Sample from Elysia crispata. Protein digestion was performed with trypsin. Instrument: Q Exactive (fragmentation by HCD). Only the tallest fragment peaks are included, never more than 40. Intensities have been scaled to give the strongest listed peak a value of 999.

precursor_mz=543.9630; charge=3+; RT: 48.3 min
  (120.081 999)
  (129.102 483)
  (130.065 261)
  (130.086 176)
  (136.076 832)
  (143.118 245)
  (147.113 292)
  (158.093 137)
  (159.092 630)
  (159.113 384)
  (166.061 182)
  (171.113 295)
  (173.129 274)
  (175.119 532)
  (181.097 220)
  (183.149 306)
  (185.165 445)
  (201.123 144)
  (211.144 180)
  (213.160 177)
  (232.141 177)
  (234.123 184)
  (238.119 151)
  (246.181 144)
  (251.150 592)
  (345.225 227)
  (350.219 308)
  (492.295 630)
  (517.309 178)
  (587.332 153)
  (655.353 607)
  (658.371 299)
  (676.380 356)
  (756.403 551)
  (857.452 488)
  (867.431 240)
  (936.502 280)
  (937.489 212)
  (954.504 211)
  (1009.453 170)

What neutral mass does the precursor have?
Evaluating 3 × (m/z − 1.00728) gives 1628.867 Da.

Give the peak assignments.
imm F	120.081
imm Y	136.076
LG-CO internal	143.118
y1-NH3	158.093
LG internal	171.113
y1	175.119
y2	232.141
b2	251.150
y3	345.225
b3	350.219
y4	492.295
b6-H2O	587.332
y5	655.353
b7-H2O	658.371
b7	676.380
y6	756.403
y7	857.452
y8-H2O	936.502
y8	954.504

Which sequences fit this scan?
1) LHVGPTAPTTYFLGR - confident, 99%

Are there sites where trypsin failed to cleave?
None.

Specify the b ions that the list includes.
b2, b3 and b7.

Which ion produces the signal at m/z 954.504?
m/z 954.504 is y8: the last 8 residues (PTTYFLGR), charge 1+.

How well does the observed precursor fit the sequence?
The m/z calculates to 543.9631, so the error is -0.2 ppm.